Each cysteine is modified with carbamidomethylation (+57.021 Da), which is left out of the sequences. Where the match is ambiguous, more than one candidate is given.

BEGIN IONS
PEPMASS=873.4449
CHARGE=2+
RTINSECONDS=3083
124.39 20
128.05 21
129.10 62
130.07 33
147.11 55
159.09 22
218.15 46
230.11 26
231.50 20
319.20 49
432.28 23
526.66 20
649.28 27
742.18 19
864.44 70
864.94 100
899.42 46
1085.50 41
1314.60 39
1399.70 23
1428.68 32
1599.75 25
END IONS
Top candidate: QREINEEWTQITAK
Confidence in the match: 90%
Other contenders: -
Formula: C75H120N22O26; Monoisotopic mass: 1744.8744 Da; Precursor error: +0.5 ppm; Share of listed intensity explained: 74%; Observed mass: 1744.875 Da; Residues the ladder does not order: Q1-E7, T9-Q10
Fragment annotation:
864.94 → precursor-NH3++
864.44 → precursor-H2O++
129.10 → y1-H2O+
147.11 → y1+
319.20 → y3+
218.15 → y2+
899.42 → b7+
1085.50 → b8+
1314.60 → b10+
230.11 → TQ internal
1599.75 → b13+
432.28 → y4+
159.09 → imm(W)

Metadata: The proteins underwent trypsin digestion. Data were collected on Q Exactive HF.